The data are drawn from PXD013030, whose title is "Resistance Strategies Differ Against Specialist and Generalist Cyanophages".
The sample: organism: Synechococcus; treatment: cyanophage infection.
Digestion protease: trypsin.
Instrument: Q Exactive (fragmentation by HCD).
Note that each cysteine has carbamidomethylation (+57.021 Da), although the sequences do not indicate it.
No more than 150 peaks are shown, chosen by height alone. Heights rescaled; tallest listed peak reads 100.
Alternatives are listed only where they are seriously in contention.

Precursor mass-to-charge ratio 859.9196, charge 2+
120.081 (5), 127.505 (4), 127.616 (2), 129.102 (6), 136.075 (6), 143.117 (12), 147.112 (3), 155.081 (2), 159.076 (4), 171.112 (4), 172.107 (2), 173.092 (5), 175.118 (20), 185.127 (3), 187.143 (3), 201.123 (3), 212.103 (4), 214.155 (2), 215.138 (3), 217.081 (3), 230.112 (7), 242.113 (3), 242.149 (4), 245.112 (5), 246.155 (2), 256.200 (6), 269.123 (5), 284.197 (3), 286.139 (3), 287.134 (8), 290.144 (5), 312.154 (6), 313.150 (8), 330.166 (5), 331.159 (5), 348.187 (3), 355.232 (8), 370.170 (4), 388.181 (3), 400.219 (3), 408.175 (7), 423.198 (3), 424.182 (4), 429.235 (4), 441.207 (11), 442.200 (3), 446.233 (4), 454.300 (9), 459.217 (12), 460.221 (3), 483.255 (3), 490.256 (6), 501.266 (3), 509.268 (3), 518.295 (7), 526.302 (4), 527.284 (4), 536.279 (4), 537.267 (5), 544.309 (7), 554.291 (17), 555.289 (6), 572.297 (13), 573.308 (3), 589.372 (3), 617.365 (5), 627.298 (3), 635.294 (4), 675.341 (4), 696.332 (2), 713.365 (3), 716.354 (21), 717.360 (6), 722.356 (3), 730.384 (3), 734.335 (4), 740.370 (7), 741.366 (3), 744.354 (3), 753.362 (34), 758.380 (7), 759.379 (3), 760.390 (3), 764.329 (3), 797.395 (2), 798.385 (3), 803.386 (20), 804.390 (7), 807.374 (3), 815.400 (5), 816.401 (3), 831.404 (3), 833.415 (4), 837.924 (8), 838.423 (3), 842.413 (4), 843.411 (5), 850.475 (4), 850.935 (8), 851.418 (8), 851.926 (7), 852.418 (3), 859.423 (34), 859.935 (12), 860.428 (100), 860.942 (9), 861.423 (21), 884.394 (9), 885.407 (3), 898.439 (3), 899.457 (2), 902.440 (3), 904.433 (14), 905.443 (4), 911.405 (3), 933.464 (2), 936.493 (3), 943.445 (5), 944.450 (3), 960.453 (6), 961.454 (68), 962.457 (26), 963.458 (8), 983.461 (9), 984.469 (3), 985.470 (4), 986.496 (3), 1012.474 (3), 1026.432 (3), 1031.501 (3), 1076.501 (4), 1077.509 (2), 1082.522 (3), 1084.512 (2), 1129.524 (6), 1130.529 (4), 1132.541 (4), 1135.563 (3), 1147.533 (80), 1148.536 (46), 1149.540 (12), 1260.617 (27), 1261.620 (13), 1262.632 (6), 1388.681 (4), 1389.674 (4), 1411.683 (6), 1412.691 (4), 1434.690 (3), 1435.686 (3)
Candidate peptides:
  ATGTQIWGTSPESIDR	very strong
Chemical formula: C73H115N21O27
Error: -1.4 ppm
Matched intensity: 52%
Neutral mass: 1717.825 Da
Order not fixed by the main ion series: A1-T2, P11-E12, S13-I14
Peak labels:
mz,ion
155.08,b2-H2O
159.08,internal-TG
173.09,b2
175.12,y1
201.12,internal-SI
212.10,b3-H2O
214.16,internal-QI-CO
217.08,internal-ES
230.11,b3
242.15,internal-QI
269.12,internal-GTQ-H2O
286.14,internal-TSP
287.13,internal-GTQ
290.14,y2
312.15,internal-ESI-H2O
313.15,b4-H2O
330.17,internal-ESI
331.16,b4
388.18,internal-TGTQ
400.22,internal-GTQI
441.21,b5-H2O
459.22,b5
460.22,b5 isotope
490.26,y4
544.31,a6
554.29,b6-H2O
572.30,b6
716.35,y6
717.36,y6 isotope
730.38,a7
740.37,b7-H2O
758.38,b7
759.38,b7 isotope
797.40,b8-H2O
803.39,y7
804.39,y7 isotope
815.40,b8
816.40,b8 isotope
898.44,b9-H2O
904.43,y8
905.44,y8 isotope
943.45,y9-H2O
944.45,y9-H2O isotope
961.45,y9
962.46,y9 isotope
963.46,y9 2nd isotope
985.47,b10-H2O
1082.52,b11-H2O
1129.52,y10-H2O
1130.53,y10-H2O isotope
1147.53,y10
1148.54,y10 isotope
1149.54,y10 2nd isotope
1260.62,y11
1261.62,y11 isotope
1262.63,y11 2nd isotope
1388.68,y12
1389.67,y12 isotope
1411.68,b14-H2O
1412.69,b14-H2O isotope